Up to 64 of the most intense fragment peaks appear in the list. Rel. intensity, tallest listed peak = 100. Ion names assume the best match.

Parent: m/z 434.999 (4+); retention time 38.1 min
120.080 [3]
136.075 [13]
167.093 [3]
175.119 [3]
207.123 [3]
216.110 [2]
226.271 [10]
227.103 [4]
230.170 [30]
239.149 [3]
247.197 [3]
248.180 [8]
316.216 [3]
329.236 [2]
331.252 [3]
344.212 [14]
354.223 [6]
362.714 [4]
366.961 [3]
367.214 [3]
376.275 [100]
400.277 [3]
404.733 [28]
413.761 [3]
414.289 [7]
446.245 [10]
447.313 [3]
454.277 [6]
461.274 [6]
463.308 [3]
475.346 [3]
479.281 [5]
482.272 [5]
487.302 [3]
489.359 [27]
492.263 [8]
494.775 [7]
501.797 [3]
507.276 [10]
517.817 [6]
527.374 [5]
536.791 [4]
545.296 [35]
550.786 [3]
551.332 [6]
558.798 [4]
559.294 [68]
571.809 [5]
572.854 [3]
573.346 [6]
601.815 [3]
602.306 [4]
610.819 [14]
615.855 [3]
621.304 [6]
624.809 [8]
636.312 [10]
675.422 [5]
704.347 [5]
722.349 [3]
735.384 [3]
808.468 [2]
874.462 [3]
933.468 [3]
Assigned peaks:
136.075	immonium Y
227.103	int PE
230.170	tag ion
316.216	a1
344.212	b1
376.275	y1
446.245	b5++
479.281	a2
482.272	int EVRP
489.359	y2
494.775	b6++
501.797	y6++
507.276	b2
550.786	b7-NH3++
551.332	y7++
559.294	b7++
615.855	y8++
624.809	b8++
636.312	b3
735.384	b4
874.462	b5-NH3
Plausible peptides:
1. (+229.16)-NYEVRPEMLK(+229.16) (confidence 0.99)
Mods: a TMT 6/10/11-plex tag on the N-terminus and a TMT 6/10/11-plex tag on K10
Calculated monoisotopic mass: 1735.9697 Da
Intensity explained: 58%
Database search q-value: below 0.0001
Protein: Nucleolar complex protein 3 homolog (NOC3L, Q8WTT2)
Protein's organism: Homo sapiens
Observed mass: 1735.967 Da

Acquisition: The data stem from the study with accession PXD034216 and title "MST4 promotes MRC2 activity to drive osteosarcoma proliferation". This one is from Homo sapiens. Sample conditions: strain: SaOS-2; material: osteosarcoma cells; tmt mix: MST4 overexpression and empty vector control, three replicates each. Digestion enzyme: trypsin. The instrument was Orbitrap Fusion, and the fragmentation method was HCD.